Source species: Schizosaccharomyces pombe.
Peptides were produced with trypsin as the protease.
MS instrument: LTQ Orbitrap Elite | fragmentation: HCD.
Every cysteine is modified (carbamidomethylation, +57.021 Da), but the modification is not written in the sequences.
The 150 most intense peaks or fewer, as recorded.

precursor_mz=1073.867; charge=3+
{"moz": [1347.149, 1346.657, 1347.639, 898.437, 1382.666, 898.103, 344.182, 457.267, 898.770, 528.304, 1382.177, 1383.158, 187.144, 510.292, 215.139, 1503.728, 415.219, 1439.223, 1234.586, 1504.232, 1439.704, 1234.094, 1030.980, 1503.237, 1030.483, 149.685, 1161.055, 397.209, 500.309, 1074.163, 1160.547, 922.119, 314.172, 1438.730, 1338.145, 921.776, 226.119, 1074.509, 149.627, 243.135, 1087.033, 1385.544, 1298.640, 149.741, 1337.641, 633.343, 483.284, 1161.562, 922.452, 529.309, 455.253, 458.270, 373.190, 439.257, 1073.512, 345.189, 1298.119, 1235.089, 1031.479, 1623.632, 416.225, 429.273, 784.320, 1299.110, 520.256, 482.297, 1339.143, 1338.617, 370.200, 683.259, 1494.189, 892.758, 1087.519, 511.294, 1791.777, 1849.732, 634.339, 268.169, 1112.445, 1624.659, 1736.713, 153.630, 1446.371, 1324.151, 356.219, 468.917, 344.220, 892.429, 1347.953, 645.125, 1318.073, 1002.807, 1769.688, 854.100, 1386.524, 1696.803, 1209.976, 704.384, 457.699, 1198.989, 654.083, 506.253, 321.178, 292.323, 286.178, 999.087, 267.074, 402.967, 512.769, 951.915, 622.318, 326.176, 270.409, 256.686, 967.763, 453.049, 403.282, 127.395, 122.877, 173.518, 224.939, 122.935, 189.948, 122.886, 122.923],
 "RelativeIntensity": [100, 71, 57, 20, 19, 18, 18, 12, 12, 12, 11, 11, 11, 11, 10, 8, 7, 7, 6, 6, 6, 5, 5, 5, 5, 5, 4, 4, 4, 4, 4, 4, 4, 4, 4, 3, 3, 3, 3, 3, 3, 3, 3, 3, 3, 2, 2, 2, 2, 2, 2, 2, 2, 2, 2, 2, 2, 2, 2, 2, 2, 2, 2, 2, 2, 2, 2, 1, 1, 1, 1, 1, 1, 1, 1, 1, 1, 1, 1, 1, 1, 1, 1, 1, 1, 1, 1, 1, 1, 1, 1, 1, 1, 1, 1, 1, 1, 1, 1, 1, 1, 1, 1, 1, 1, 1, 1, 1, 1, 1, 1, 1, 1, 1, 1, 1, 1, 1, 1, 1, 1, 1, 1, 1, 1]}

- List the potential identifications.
  - TIELAPQFFLPLLITHGTDDNVTCSDSSK - high

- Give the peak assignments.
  {"321.178": "y3", "683.259": "y6", "784.320": "y7", "1112.445": "y10", "1385.544": "y13", "1623.632": "y15", "1736.713": "y16", "1030.483": "y19 2+", "1087.033": "y20 2+", "1160.547": "y21 2+", "1234.094": "y22 2+", "1298.119": "y23 2+", "1346.657": "y24 2+", "1382.177": "y25 2+", "1438.730": "y26 2+", "1503.237": "y27 2+", "215.139": "b2", "344.182": "b3", "457.267": "b4", "528.304": "b5", "1337.641": "y24-H2O 2+", "326.176": "b3-H2O", "439.257": "b4-H2O", "510.292": "b5-H2O", "187.144": "a2", "429.273": "a4", "500.309": "a5", "226.119": "int(PQ)", "243.135": "int(IE)", "314.172": "int(ELA)", "356.219": "int(IEL)", "373.190": "int(PQF)", "520.256": "int(PQFF)", "633.343": "int(PQFFL)", "345.189": "b3 13C", "458.270": "b4 13C", "511.294": "b5-H2O 13C", "529.309": "b5 13C", "1030.980": "y19 2+ 13C", "1031.479": "y19 2+ 13C2", "1161.055": "y21 2+ 13C", "1161.562": "y21 2+ 13C2", "1234.586": "y22 2+ 13C", "1235.089": "y22 2+ 13C2", "1338.145": "y24-H2O 2+ 13C", "1347.149": "y24 2+ 13C", "1347.639": "y24 2+ 13C2", "1439.223": "y26 2+ 13C", "1503.728": "y27 2+ 13C", "1504.232": "y27 2+ 13C2"}